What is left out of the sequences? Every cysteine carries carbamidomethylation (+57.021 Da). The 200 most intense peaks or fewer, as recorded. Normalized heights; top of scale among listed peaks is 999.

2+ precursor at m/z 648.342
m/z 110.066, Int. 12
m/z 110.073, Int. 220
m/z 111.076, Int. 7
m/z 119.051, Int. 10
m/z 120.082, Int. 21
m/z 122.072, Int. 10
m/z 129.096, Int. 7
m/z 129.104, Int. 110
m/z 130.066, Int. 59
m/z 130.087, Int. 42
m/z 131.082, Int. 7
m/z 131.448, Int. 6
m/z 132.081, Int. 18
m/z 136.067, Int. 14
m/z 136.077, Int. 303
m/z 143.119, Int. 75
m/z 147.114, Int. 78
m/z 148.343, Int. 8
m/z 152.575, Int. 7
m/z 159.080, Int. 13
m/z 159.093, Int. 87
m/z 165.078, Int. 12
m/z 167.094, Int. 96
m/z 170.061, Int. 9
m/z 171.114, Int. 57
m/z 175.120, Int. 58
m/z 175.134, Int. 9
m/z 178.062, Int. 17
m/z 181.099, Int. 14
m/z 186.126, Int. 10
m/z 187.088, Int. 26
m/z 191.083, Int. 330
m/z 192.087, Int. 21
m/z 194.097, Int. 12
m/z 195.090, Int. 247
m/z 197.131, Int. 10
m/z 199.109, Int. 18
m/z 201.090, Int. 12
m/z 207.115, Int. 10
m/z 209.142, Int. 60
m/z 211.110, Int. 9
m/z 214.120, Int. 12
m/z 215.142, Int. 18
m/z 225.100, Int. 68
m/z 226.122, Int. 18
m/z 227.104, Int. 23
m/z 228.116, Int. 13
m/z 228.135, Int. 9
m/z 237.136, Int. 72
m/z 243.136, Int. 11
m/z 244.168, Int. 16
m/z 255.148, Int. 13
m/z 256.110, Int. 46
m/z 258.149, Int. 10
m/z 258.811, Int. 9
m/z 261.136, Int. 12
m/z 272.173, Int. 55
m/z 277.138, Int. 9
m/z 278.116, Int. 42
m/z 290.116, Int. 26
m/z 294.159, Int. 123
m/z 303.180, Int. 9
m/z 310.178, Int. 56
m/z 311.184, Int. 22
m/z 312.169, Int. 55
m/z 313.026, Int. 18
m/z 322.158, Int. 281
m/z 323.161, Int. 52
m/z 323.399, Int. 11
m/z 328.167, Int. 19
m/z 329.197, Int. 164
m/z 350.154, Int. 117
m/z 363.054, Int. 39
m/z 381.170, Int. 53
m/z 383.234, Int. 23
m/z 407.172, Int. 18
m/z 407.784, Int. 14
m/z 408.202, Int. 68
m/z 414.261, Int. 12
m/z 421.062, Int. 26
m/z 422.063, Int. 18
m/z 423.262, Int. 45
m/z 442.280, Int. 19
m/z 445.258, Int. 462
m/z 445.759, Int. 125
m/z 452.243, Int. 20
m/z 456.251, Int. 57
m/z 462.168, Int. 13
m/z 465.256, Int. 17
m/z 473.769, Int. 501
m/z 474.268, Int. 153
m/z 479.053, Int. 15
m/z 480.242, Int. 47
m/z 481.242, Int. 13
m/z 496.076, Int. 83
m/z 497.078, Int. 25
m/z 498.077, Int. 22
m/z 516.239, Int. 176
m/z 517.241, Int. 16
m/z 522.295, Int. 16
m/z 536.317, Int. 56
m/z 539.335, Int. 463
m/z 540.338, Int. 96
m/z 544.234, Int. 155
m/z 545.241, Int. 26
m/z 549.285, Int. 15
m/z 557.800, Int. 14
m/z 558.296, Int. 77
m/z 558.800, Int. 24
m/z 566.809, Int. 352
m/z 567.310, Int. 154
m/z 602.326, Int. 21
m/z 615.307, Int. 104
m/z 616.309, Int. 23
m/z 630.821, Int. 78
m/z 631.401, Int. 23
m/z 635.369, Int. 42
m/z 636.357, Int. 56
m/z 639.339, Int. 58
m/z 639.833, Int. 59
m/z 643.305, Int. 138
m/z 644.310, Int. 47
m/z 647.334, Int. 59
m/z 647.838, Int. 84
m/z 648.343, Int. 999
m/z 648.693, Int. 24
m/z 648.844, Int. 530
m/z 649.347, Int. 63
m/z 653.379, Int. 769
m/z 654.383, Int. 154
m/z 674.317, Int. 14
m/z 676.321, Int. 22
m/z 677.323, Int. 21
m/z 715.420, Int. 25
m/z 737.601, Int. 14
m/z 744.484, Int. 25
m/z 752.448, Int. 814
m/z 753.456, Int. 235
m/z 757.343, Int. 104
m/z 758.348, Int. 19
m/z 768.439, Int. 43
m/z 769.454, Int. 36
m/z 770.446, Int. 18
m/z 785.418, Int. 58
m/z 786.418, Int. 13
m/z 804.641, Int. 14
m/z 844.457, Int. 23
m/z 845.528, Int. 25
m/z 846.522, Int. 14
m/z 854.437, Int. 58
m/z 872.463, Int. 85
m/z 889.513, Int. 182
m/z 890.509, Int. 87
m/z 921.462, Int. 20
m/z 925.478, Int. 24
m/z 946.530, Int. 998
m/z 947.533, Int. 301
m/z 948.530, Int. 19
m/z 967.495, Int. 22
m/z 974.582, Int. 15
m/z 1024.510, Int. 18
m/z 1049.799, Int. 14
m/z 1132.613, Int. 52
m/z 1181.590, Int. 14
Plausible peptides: {"YWGHVNPIGPR": "confident, 99%"}
PTMs: none
Chemical formula: C61H86N18O14
Calculated mass: 1294.6571 Da
Protein match: UDP-glucuronic acid decarboxylase 1 (UXS1, Q8NBZ7)
Protein positions: 218-228
Order taken from the database: none
What each peak is: 110.073 [imm H], 111.076 [imm H isotope], 136.077 [imm Y], 143.119 [int(IG-CO)], 159.093 [imm W], 167.094 [int(GH-CO)], 171.114 [int(IG)], 175.120 [y1], 186.126 [int(VN-CO)], 195.090 [int(GH)], 209.142 [int(HV-CO)], 214.120 [int(VN)], 237.136 [int(HV)], 255.148 [y2-NH3], 272.173 [y2], 294.159 [int(GHV)], 311.184 [y3-H2O], 312.169 [y3-NH3], 322.158 [b5++], 329.197 [y3], 350.154 [b2], 381.170 [int(WGH)], 407.172 [b3], 408.202 [int(GHVN)], 442.280 [y4], 445.258 [y8++], 445.759 [y8++ isotope], 465.256 [y9-NH3++], 473.769 [y9++], 474.268 [y9++ isotope], 480.242 [int(WGHV)], 481.242 [int(WGHV) isotope], 516.239 [a4], 517.241 [a4 isotope], 539.335 [y5], 540.338 [y5 isotope], 544.234 [b4], 545.241 [b4 isotope], 558.296 [y10-NH3++], 558.800 [y10-NH3++ isotope], 566.809 [y10++], 567.310 [y10++ isotope], 615.307 [a5], 616.309 [a5 isotope], 636.357 [y6-NH3], 639.339 [p-H2O++], 639.833 [p-NH3++], 643.305 [b5], 644.310 [b5 isotope], 648.343 [p++], 648.844 [p++ isotope], 649.347 [p++ 2nd isotope], 653.379 [y6], 654.383 [y6 isotope], 752.448 [y7], 753.456 [y7 isotope], 757.343 [b6], 758.348 [b6 isotope], 889.513 [y8], 890.509 [y8 isotope], 946.530 [y9], 947.533 [y9 isotope], 948.530 [y9 2nd isotope], 967.495 [b8], 1024.510 [b9], 1132.613 [y10]

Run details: Biological source: Homo sapiens. Fragmented using HCD.